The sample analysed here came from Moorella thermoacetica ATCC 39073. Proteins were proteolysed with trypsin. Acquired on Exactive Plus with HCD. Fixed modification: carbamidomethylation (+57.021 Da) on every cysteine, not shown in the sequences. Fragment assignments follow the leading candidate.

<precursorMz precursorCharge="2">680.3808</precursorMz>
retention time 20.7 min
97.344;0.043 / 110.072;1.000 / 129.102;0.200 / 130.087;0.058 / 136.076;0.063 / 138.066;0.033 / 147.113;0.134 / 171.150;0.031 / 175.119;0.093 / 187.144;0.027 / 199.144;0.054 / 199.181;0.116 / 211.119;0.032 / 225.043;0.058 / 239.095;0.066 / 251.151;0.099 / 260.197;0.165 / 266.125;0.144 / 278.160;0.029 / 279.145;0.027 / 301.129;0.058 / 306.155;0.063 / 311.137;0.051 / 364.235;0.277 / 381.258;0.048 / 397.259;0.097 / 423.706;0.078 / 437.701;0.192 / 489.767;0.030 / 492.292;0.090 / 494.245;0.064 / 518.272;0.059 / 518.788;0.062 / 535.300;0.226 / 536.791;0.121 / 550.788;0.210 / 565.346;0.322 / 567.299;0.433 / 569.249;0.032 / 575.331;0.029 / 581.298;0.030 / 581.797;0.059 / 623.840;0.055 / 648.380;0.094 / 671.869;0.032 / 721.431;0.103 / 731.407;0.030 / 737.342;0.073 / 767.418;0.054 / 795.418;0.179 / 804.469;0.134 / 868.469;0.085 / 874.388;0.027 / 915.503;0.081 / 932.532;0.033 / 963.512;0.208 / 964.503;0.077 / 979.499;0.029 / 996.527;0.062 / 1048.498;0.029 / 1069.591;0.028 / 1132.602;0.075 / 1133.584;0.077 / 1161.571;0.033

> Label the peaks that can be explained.
y1 +K at 147.11, y2 +I at 260.20, y3 +H at 397.26, y5 +PA at 565.35, y7 +GV at 721.43, y8 +M(ox) at 868.47, y9 +Q at 996.53, y10 +H at 1133.58, y10 2+ at 567.30, y11 2+ +I at 623.84, b3 +IIH at 364.24, b4 +Q at 492.29, b7 +M(ox)GV at 795.42, b9 +PA at 963.51, b10 2+ +H at 550.79, y1-H2O at 129.10, y1-NH3 at 130.09, y8-CH4SO at 804.47, y9-CH4SO at 932.53, y9-NH3 at 979.50, y10-CH4SO at 1069.59, y10-CH4SO 2+ at 535.30, b5-CH4SO at 575.33, a2 at 199.18, a7 at 767.42, precursor-CH4SO 2+ at 648.38, precursor-NH3 2+ at 671.87, int. IH at 251.15, int. HQ at 266.13, int. PAH at 306.16, imm. H at 110.07

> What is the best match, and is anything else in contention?
  IIHQM(ox)GVPAHIK (prob. 99%)

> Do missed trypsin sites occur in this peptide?
No missed cleavages.

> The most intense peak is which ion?
The ion observed at m/z 110.072 is imm. H. It represents the immonium ion of histidine.